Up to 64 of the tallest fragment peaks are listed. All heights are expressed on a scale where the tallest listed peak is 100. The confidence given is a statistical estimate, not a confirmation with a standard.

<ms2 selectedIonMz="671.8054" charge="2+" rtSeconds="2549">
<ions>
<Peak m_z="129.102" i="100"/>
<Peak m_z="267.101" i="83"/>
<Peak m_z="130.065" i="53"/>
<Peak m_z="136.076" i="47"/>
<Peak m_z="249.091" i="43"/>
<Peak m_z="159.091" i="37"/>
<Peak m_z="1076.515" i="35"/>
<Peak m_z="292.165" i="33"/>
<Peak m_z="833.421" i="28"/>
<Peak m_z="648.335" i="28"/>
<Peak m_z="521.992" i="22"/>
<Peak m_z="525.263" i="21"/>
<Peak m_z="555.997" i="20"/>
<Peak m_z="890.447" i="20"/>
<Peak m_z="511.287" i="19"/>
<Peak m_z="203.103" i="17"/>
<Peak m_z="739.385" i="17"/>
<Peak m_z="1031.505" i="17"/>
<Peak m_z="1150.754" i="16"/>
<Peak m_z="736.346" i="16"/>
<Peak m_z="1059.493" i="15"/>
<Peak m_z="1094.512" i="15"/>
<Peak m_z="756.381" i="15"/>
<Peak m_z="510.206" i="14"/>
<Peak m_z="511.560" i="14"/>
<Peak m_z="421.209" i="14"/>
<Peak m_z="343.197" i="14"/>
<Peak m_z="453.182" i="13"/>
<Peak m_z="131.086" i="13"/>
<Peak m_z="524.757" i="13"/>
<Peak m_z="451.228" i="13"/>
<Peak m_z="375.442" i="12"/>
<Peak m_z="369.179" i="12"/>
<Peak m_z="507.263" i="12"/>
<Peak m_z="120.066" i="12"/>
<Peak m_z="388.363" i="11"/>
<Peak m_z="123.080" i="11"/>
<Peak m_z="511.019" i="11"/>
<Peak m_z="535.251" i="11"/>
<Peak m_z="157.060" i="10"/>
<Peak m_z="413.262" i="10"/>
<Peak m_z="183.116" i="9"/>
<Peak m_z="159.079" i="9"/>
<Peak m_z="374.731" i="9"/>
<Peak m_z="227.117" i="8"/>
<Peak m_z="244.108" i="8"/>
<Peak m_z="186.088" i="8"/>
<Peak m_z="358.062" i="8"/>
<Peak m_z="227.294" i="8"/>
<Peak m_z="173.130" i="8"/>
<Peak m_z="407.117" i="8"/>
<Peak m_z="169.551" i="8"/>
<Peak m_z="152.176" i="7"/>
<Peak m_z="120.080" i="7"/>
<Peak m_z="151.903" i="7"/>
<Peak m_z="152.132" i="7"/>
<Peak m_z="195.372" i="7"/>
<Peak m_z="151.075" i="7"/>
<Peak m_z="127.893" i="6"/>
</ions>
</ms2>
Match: YKENLGQGWM[+15.9949]T
ID confidence: 99%
Mods: oxidation on M10
Elemental formula: C59H87N15O19S
Calculated mass: 1341.6023 Da
Precursor mass error: -4.5 ppm
Matched intensity: 43%
Bonds covered: 8 of 10
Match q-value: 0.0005
From protein: Epoxide hydrolase 1 (EPHX1, P07099)
Observed mass: 1341.596 Da
Stretches of unproven order: Y1-K2, G6-Q7
Assigned peaks: y1 = 120.066, y2 = 267.101, y3 = 453.182, y4 = 510.206, b2 = 292.165, b3 = 421.209, b4 = 535.251, b5 = 648.335, b7 = 833.421, b8 = 890.447, b9 = 1076.515, y2-CH4SO = 203.103, y2-H2O = 249.091, b9-NH3 = 1059.493, internal-GQ = 186.088, internal-GW = 244.108, imm. Y = 136.076, imm. W = 159.091

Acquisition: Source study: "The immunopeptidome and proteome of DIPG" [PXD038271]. Sample species: Homo sapiens. Immunopeptidomics of patient-derived diffuse intrinsic pontine glioma (DIPG) cell lines to find HLA class I-presented peptide targets for immunotherapy. Four HLA-A*02:01-positive cell lines were lysed and HLA complexes captured sequentially, first with the anti-HLA-A2 antibody BB7.2, then with the pan class I antibody W6/32, giving one run per antibody per line. Cell pellets lysed in IGEPAL buffer; serial immunoaffinity capture (BB7.2 then W6/32); acid elution, 5 kDa filter, C18 desalting, iRT spike; nanoLC-MS/MS on Q Exactive Plus, DDA, HCD. Sample conditions: strain: SU-DIPG35; material: cultured cells; health: diffuse intrinsic pontine glioma; medium: tumor stem medium; extract: HLA-A2 peptide pull-down (BB7.2); method: Q Exactive Plus, nanoLC-MS/MS DDA. Protease: none.